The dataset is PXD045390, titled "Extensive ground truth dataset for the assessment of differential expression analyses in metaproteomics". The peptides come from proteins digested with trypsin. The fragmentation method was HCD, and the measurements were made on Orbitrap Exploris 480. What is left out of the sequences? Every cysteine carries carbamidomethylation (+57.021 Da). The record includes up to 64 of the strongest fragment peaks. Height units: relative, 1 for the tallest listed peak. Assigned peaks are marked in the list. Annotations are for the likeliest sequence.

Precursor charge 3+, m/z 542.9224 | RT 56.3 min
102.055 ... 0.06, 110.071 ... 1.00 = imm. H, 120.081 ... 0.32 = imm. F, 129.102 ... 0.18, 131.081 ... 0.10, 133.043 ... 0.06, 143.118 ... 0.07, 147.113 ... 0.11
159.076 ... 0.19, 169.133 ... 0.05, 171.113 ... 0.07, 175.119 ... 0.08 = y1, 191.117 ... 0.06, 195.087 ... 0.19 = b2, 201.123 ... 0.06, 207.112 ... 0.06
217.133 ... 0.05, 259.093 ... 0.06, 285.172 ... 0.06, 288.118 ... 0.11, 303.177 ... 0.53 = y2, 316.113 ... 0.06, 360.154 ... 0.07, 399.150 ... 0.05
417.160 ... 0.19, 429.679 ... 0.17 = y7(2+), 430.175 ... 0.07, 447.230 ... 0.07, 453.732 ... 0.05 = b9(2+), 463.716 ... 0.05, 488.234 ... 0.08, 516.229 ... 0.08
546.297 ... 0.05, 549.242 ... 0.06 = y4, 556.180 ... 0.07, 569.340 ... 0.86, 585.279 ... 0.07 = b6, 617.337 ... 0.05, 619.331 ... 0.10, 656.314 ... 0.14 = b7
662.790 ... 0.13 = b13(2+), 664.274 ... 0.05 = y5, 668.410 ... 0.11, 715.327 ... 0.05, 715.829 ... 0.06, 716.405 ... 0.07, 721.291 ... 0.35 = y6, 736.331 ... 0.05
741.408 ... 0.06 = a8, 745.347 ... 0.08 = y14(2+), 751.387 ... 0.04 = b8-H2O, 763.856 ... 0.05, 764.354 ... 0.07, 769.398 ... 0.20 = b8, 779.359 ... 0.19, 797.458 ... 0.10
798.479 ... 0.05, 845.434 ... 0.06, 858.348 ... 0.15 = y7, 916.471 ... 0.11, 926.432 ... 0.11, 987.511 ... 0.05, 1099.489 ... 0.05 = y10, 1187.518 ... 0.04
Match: HGFSVGALHGDMDQR (99%)
Formula: C68H103N23O22S | Explained intensity: 46% | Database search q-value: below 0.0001 | Measured neutral mass: 1625.745 Da | Stretches of unproven order: F3-V5, M12-D13
Likely also present: TGEEVPISPR (2+), giving b2 159.076, b3 288.118, b4 417.160, b5 516.229, y5 569.340, y6 668.410